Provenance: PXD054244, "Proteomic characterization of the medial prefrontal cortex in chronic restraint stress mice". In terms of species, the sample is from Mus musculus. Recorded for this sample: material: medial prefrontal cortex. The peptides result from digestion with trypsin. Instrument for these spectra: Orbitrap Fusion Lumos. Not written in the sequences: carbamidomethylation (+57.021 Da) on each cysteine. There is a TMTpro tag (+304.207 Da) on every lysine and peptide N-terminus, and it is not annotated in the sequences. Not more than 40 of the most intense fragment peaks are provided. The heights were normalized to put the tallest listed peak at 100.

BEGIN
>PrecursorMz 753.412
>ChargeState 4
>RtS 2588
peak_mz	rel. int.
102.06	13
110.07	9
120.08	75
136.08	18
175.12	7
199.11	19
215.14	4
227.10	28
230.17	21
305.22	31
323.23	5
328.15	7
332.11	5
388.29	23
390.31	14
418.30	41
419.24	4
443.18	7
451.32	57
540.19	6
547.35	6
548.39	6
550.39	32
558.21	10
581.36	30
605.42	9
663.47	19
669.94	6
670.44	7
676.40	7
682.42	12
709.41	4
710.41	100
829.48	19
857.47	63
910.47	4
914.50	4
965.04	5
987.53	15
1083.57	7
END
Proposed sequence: IYEFPETDDEEENKLVK
Chance of being right: 99%
Molecular formula: C117[13C]21H215N23[15N]6O44
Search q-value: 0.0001
Protein match: Septin-7 (Septin7, O55131)
Observed mass: 3009.619 Da
Order not shown by the fragments: P5-E6, T7-E11
Peak identities: 102.06 E immonium, 120.08 F immonium, 136.08 Y immonium, 199.11 internal PE-CO, 227.10 internal PE, 305.22 intact tag, 328.15 internal PET, 332.11 internal TDD, 390.31 a1, 418.30 b1, 443.18 internal PETD, 451.32 y1, 547.35 internal NK, 548.39 y4^2, 550.39 y2, 558.21 internal PETDD, 581.36 b2, 605.42 y5^2, 663.47 y3, 669.94 y6^2, 670.44 y6^2 13C, 676.40 internal ENK, 682.42 a3, 710.41 b3, 829.48 a4, 857.47 b4, 1083.57 b6